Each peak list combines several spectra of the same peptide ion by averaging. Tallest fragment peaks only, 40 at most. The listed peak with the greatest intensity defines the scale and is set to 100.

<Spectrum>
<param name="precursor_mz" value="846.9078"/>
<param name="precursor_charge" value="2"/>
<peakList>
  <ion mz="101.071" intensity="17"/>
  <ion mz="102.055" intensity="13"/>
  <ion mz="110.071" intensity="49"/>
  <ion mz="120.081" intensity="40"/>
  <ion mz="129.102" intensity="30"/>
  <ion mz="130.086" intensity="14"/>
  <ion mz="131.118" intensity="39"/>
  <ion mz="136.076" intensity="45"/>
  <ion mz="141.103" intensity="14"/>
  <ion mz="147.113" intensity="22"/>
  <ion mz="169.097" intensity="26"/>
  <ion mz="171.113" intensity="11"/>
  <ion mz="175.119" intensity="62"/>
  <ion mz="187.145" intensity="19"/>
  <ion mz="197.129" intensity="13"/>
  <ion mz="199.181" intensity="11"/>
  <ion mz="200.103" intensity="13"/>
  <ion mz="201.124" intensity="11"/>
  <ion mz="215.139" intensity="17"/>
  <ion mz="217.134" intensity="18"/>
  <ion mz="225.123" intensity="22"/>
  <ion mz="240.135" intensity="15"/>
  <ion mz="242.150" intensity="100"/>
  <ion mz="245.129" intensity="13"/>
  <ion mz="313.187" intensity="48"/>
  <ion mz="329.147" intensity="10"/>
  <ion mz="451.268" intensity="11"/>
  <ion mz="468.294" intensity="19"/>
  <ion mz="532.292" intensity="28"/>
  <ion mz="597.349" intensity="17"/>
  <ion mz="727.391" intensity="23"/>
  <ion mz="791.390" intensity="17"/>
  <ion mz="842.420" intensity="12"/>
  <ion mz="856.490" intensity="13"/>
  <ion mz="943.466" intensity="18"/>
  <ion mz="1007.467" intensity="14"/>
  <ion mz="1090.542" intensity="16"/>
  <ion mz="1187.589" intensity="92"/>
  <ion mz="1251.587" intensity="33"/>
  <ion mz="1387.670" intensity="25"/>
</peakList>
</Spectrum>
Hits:
* LQAEPFTDC[Carbamidomethyl]VPM[Oxidation]LR, probability 99%
Mods: carbamidomethylation on C9 and oxidation on M12
Formula: C73H117N19O23S2
Intensity explained: 59%
Backbone bonds with an ion: 7 of 13
Residues the ladder does not order: L1-Q2, P5-F6, T7-D8, C9-V10, P11-L13
Matched peaks:
242.15,b2
1187.59,y10-CH4SO
175.12,y1
313.19,b3
120.08,imm. F
1251.59,y10
532.29,y4
1387.67,y12-CH4SO
727.39,y6-CH4SO
225.12,b2-NH3
468.29,y4-CH4SO
943.47,y8-CH4SO
791.39,y6
101.07,imm. Q
1090.54,y9-CH4SO
1007.47,y8
102.06,imm. E
842.42,y7-CH4SO
329.15,int. QAE

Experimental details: The biological material was derived from Escherichia coli. The technique used to fragment the peptides was HCD.